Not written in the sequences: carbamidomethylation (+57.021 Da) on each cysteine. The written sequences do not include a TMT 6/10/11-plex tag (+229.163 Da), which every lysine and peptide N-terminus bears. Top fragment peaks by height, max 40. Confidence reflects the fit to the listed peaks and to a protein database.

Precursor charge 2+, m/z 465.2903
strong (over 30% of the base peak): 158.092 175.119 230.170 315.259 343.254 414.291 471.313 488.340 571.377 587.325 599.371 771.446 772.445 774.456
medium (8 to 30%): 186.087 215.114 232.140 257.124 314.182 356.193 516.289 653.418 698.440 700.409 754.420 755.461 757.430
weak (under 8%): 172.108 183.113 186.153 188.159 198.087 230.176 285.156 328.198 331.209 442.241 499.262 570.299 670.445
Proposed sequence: IAGQVGR (0.99)
Cleavages seen: 6 of 6
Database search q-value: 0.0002
Taxon: Rattus norvegicus
Residues whose order the peaks leave open: none
Marked peaks: 175.119 -> y1, 232.140 -> y2, 331.209 -> y3, 516.289 -> y5, 587.325 -> y6, 343.254 -> b1, 414.291 -> b2, 471.313 -> b3, 599.371 -> b4, 698.440 -> b5, 755.461 -> b6, 158.092 -> y1-NH3, 215.114 -> y2-NH3, 314.182 -> y3-NH3, 442.241 -> y4-NH3, 499.262 -> y5-NH3, 570.299 -> y6-NH3, 315.259 -> a1, 571.377 -> a4, 670.445 -> a5, 186.087 -> GQ internal, 257.124 -> AGQ internal, 285.156 -> GQV internal, 356.193 -> AGQV internal, 230.170 -> whole tag

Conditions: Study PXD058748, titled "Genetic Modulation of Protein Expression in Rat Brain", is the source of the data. The sample analysed here came from Rattus norvegicus. Cleaved with trypsin. Which instrument and fragmentation? Orbitrap Fusion and HCD.